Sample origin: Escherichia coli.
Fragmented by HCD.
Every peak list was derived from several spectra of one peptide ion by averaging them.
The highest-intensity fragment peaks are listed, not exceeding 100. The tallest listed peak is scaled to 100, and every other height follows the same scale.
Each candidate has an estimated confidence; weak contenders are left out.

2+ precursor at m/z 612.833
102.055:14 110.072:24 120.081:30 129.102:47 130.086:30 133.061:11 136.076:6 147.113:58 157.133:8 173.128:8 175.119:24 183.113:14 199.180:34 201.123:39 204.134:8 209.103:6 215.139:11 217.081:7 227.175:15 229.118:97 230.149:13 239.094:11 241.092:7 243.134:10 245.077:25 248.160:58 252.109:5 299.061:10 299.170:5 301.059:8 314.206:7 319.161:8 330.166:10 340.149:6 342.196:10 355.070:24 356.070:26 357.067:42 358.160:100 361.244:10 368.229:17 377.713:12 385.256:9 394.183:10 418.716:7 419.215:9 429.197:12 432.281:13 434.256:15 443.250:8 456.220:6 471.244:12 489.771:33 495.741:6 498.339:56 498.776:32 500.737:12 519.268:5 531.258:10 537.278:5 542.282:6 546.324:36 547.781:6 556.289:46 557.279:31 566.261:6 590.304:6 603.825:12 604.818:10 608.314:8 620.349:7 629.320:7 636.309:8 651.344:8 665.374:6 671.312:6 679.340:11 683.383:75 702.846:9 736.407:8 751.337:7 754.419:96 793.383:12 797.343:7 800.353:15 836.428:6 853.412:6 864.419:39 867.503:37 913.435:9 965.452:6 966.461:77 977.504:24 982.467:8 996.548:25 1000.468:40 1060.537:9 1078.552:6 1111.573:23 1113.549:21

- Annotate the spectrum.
  102.055 imm. E, 110.072 imm. H, 129.102 y1-H2O, 130.086 y1-NH3, 147.113 y1, 201.123 a2, 209.103 internal-AH, 215.139 internal-LT, 217.081 internal-DE-CO, 229.118 b2, 230.149 y2-H2O, 243.134 internal-EL, 245.077 internal-DE, 248.160 y2, 252.109 internal-HN, 299.170 internal-NAL, 330.166 a3, 340.149 b3-H2O, 342.196 y6++, 358.160 b3, 361.244 y3, 377.713 y7++, 394.183 internal-AHNA, 429.197 internal-DELA, 432.281 y4, 434.256 y8++, 443.250 a4, 471.244 b4, 489.771 y9-H2O++, 498.776 y9++, 542.282 b5, 546.324 y5, 547.781 y10-NH3++, 556.289 y10++, 603.825 precursor-H2O++, 651.344 a6, 665.374 y6-H2O, 679.340 b6, 683.383 y6, 736.407 y7-H2O, 754.419 y7, 793.383 b7, 836.428 a8, 864.419 b8, 867.503 y8, 977.504 b9, 996.548 y9, 1060.537 b10-H2O, 1078.552 b10, 1111.573 y10

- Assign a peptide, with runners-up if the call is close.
  LDELAHNALTK
Assignment confidence: very strong

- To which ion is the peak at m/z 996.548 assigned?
  m/z 996.548 is identified as y9, representing the last 9 residues (ELAHNALTK), charge 1+.

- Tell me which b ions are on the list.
  b2, b3, b4, b5, b6, b7, b8, b9 and b10.